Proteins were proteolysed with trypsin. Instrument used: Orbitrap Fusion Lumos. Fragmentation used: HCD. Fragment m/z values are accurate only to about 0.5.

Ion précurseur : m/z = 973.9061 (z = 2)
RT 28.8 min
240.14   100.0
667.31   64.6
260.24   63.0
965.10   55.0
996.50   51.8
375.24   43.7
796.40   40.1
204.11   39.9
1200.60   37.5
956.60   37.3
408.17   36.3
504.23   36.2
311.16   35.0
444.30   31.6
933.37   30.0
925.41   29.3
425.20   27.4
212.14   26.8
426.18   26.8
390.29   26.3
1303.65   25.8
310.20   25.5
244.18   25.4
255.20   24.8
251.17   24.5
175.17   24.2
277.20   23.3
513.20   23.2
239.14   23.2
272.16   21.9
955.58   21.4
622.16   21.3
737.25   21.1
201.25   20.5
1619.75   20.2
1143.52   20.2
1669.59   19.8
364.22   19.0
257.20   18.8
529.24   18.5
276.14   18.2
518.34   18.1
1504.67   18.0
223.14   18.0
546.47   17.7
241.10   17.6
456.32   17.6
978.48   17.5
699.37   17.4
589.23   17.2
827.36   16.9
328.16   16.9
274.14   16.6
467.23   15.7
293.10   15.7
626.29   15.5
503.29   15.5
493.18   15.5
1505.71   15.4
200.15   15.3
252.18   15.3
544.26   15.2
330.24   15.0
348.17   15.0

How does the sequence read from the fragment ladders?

The precursor ion at m/z 973.9061 carries charge 2+, so its neutral mass is 1945.798 Da.

y ions: C-terminus first, starting mass water plus a proton (19.018):
y2 260.24: +241.22 = a gap that fits K/Q + L/I (order open)
y3 375.24: +115.00 = D
y4 504.23: +128.99 = E
y5 667.31: +163.08 = Y
y6 796.40: +129.09 = E
y7 925.41: +129.01 = E
y8 996.50: +71.09 = A
y9 1143.52: +147.02 = F
y10 1200.60: +57.08 = G
y11 1303.65: +103.05 = C
y13 1504.67: +201.02 = a gap that fits N + S (order open)
y14 1619.75: +115.08 = D
Step from the last y ion to MH+: 327.05 = unidentified residues

b ladder, read from the N-terminal end, beginning with a proton (1.007):
b2 257.20: +256.19 = a mass that would fit K/Q + K/Q
b3 328.16: +70.96 = A

What the steps support is <gap 256.19>AD<gap 201.02>CGFAEEYED<gap 241.22>; they leave the rest open.

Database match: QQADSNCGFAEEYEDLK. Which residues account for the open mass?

256.19 = QQ (calculated 256.117)
201.02 = SN (calculated 201.075)
241.22 = LK (calculated 241.179)
Total: 1945.800 Da calculated, 1945.798 Da from the precursor.

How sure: 99%
Marked peaks: 239.14 = b2-H2O; 240.14 = b2-NH3; 257.20 = b2; 260.24 = y2; 310.20 = b3-H2O; 311.16 = b3-NH3; 328.16 = b3; 375.24 = y3; 425.20 = b4-H2O; 504.23 = y4; 513.20 = b5-NH3; 626.29 = b6-H2O; 667.31 = y5; 796.40 = y6; 925.41 = y7; 933.37 = b9-H2O; 965.10 = p-H2O++; 978.48 = y8-H2O; 996.50 = y8; 1143.52 = y9; 1200.60 = y10; 1303.65 = y11; 1504.67 = y13; 1505.71 = y13 13C; 1619.75 = y14; 1669.59 = b15-H2O